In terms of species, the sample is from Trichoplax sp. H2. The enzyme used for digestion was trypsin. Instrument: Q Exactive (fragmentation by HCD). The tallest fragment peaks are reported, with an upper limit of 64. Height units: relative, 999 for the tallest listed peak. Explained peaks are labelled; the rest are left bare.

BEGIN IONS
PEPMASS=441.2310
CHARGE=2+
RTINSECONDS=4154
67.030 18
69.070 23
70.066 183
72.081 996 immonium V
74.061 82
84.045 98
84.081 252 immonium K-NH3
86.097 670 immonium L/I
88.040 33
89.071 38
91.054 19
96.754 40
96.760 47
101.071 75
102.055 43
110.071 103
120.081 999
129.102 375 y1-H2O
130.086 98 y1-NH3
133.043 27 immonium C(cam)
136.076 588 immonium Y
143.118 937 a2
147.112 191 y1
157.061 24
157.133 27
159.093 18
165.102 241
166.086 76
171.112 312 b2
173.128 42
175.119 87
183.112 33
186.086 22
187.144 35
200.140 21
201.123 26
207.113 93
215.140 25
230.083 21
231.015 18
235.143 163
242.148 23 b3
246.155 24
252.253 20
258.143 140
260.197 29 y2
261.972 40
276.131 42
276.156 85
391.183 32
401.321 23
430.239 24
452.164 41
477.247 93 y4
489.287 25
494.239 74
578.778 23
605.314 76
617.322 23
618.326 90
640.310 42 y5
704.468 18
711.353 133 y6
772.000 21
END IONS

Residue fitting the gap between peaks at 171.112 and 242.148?
Delta = 71.036; match: alanine (A) (residue mass 71.037).

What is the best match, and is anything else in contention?
AVAYGC(cam)IK
Posterior probability: 98%

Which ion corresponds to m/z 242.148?
That's b3 at m/z 242.148, in other words the first 3 residues (AVA), charge 1+.

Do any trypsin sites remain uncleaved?
None present.